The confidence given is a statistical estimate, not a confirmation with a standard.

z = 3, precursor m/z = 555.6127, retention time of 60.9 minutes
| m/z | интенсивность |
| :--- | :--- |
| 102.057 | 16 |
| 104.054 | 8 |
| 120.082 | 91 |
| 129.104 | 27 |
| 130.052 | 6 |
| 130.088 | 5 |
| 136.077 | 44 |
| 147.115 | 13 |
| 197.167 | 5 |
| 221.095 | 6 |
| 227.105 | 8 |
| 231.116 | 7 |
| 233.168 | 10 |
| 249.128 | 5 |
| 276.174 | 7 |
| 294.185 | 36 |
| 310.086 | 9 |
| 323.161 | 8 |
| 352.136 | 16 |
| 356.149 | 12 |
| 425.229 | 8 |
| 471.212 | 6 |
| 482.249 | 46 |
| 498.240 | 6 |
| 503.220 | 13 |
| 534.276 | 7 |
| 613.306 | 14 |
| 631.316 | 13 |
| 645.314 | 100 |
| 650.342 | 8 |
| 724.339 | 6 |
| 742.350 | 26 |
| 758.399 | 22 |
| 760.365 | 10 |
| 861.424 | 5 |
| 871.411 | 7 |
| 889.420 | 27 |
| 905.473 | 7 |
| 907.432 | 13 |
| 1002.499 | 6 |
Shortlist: {"EFKPEEFIYGMFK": "99%"}
Modifications: none | Calculated monoisotopic mass: 1663.7956 Da | Precursor mass error: +12.4 ppm | Explained intensity: 88% | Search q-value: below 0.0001 | Order not shown by the fragments: E1-E5
Peak identities: 147.12 -> y1, 294.19 -> y2, 425.23 -> y3, 482.25 -> y4, 645.31 -> y5, 323.16 -> y5++, 758.40 -> y6, 905.47 -> y7, 631.32 -> b5, 760.37 -> b6, 907.43 -> b7, 129.10 -> y1-H2O, 130.09 -> y1-NH3, 276.17 -> y2-H2O, 613.31 -> b5-H2O, 742.35 -> b6-H2O, 889.42 -> b7-H2O, 1002.50 -> b8-H2O, 102.06 -> a1, 249.13 -> a2, 221.10 -> internal YG, 227.11 -> internal PE, 352.14 -> internal YGM, 356.15 -> internal PEE, 503.22 -> internal PEEF, 104.05 -> Imm-M, 120.08 -> Imm-F, 136.08 -> Imm-Y

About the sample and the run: Sample conditions: material: bacterial cells; medium: meat simulation medium; time: exponential growth phase. Proteolysis was carried out with trypsin. How were the spectra acquired? On Q Exactive HF-X, using HCD.